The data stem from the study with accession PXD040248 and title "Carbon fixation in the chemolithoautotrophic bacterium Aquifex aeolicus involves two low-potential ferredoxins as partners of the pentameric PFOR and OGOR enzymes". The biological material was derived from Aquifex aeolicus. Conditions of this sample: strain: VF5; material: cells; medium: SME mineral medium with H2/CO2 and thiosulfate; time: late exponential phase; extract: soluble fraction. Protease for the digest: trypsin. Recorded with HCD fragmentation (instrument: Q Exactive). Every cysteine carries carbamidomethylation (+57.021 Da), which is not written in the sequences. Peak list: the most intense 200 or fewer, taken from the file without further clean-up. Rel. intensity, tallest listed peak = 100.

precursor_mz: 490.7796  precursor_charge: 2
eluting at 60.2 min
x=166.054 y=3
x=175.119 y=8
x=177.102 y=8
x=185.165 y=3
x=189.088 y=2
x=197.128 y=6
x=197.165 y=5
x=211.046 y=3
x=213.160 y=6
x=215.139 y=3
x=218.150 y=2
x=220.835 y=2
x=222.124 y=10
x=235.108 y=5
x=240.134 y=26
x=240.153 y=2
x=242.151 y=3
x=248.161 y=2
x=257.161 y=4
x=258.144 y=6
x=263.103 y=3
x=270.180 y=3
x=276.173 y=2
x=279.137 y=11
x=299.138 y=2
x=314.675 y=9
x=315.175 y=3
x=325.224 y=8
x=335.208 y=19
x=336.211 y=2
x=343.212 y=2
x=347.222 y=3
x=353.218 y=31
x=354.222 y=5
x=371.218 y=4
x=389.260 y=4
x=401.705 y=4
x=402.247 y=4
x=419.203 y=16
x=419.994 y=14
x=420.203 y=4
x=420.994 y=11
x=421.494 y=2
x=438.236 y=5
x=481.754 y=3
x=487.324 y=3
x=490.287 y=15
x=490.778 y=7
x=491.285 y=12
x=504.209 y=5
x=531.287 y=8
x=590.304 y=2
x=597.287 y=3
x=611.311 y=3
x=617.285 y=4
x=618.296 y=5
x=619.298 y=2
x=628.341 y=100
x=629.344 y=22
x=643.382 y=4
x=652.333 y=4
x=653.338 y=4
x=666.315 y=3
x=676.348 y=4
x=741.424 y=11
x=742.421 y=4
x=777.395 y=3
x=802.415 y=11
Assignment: [Gln->pyro-Glu]-QKLPENLR - 99%
Bonds covered: 5 of 7
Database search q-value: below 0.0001
Protein match: ATP-dependent protease ATPase subunit HslU (hslU, O66574)
Residues: 47-54
Precursor neutral mass: 979.545 Da
Order not shown by the fragments: Q1-K2, N6-L7
What each peak is:
175.12 y1
222.12 b2-H2O
240.13 b2
314.68 y5^2
315.18 y5^2 M+1
325.22 a3
335.21 b3-H2O
336.21 b3-H2O M+1
353.22 b3
354.22 b3 M+1
371.22 y6^2
402.25 y3
490.78 p^2
531.29 y4
611.31 y5-NH3
628.34 y5
629.34 y5 M+1
741.42 y6
742.42 y6 M+1